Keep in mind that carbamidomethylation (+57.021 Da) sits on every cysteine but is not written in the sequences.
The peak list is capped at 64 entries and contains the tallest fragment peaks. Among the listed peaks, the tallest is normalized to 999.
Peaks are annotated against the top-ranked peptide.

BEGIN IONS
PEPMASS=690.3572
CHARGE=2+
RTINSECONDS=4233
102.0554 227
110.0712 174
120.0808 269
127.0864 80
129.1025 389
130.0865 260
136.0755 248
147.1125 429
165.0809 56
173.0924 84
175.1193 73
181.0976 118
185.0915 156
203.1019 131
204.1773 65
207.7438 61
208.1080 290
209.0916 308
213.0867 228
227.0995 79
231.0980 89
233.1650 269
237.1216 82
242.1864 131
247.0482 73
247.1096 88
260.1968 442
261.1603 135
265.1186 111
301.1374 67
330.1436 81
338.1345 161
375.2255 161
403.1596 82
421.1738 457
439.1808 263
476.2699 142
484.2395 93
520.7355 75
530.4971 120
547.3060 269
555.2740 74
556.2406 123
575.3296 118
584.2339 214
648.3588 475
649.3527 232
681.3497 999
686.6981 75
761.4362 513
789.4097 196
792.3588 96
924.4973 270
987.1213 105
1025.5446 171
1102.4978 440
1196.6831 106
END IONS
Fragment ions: 147.11: y1; 260.20: y2; 375.23: y3; 476.27: y4; 547.31: y5; 648.36: y6; 761.44: y7; 924.50: y8; 1025.54: y9; 129.10: y1-H2O; 130.09: y1-NH3; 242.19: y2-H2O; 208.11: b2-H2O; 209.09: b2-NH3; 338.13: b3-NH3; 439.18: b4-NH3; 1102.50: b10-H2O; 681.35: parent-H2O^2; 173.09: int. TA; 203.10: int. ET-CO; 213.09: int. ET-H2O; 227.10: int. PE; 231.10: int. ET; 237.12: int. TY-CO; 265.12: int. TY; 102.06: immonium E; 136.08: immonium Y
Candidates:
#1 QPETYLTATDLK, confident
Mods: none; Chemical formula: C61H98N14O22; Calculated mass: 1378.6980 Da; Error: +1.3 ppm; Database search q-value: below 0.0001; Protein match: Interphotoreceptor matrix proteoglycan 1 (Impg1, Q8R1W8); Taxon: Mus musculus

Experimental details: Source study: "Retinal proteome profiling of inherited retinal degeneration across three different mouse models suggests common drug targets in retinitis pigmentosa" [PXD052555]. Material from Mus musculus was analysed. Conditions of this sample: material: retina; genotype: wild type; health: healthy; time: postnatal day 38; setting: dark rearing to postnatal day 28, then cyclic light rearing for 9 days; sex: male. Protease used: trypsin. Acquired on Q Exactive with HCD.